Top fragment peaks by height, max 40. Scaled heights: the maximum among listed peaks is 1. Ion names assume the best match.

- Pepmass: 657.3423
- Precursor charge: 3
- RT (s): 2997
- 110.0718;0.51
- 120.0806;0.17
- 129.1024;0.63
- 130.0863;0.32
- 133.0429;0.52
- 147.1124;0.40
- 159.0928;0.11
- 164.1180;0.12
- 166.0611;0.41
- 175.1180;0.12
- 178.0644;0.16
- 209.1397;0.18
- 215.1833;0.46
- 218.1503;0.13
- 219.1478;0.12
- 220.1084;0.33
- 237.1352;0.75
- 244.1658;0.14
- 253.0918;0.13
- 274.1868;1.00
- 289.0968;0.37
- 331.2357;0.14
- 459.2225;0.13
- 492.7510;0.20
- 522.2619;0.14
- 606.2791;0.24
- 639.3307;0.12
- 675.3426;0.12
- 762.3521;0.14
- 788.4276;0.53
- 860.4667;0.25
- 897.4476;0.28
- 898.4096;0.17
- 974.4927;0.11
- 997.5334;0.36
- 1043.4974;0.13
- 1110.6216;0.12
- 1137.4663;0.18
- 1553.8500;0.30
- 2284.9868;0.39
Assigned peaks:
175.1180 y1
274.1868 y2
860.4667 y8
997.5334 y9
1110.6216 y10
1553.8500 y15
289.0968 b3
110.0718 imm H
133.0429 imm C(cam)
Match: GAC[Carbamidomethyl]QGTSVVIHTASVIDVR (very likely, 90%)
Mods: carbamidomethylation on C3
Monoisotopic mass: 1969.0051 Da
Precursor mass error: -0.0 ppm
Explained intensity: 32%
Cleavages seen: 7 of 18
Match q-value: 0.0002
Measured neutral mass: 1969.005 Da
Order taken from the database: G1-C3, G5-V9, T12-D17

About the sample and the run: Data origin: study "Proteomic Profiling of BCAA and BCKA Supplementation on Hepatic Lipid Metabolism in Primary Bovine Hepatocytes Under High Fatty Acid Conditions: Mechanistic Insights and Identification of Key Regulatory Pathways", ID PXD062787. In terms of species, the sample is from Bos taurus. The sample: material: primary hepatocytes; treatment: BCAA supplementation (33% extra valine, leucine, isoleucine); medium: serum-free medium mimicking early postpartum plasma with 1 mM fatty acids; time: 72 h. Digestion of the proteins employed trypsin. Instrument for these spectra: Q Exactive.